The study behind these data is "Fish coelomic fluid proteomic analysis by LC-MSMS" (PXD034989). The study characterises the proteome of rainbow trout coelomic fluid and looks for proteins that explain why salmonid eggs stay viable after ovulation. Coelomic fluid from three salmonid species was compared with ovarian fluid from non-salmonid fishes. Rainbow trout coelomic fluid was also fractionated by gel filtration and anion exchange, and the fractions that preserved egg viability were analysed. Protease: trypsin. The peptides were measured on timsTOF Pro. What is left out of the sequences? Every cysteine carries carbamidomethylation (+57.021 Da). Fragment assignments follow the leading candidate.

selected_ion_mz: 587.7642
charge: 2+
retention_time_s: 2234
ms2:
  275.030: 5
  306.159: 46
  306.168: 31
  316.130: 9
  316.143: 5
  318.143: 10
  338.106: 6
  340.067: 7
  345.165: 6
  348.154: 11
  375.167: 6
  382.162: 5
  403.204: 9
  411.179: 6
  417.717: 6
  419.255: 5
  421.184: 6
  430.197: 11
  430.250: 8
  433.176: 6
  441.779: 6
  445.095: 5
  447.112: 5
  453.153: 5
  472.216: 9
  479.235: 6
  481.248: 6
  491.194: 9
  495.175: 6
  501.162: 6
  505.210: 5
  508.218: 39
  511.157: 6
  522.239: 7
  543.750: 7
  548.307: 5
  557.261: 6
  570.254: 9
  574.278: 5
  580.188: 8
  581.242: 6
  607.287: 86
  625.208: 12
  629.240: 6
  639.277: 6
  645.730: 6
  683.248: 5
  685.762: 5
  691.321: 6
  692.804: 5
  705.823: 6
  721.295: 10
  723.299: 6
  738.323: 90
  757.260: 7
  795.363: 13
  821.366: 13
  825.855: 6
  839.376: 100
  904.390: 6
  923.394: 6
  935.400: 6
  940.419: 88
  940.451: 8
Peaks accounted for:
mz,ion
306.159,y2
318.143,b3-H2O
411.179,y7-H2O++
421.184,y3
433.176,int. MVSD
491.194,y4-NH3
508.218,y4
607.287,y5
721.295,y6-NH3
738.323,y6
821.366,y7-H2O
839.376,y7
923.394,y8-NH3
940.419,y8
Peptide: AYTTMVSDMR [0.99]
Modifications: none
Elemental formula: C48H79N13O17S2
Calculated monoisotopic mass: 1173.5158 Da
Precursor error: -1.7 ppm
Residues whose order the peaks leave open: A1-Y2, M9-R10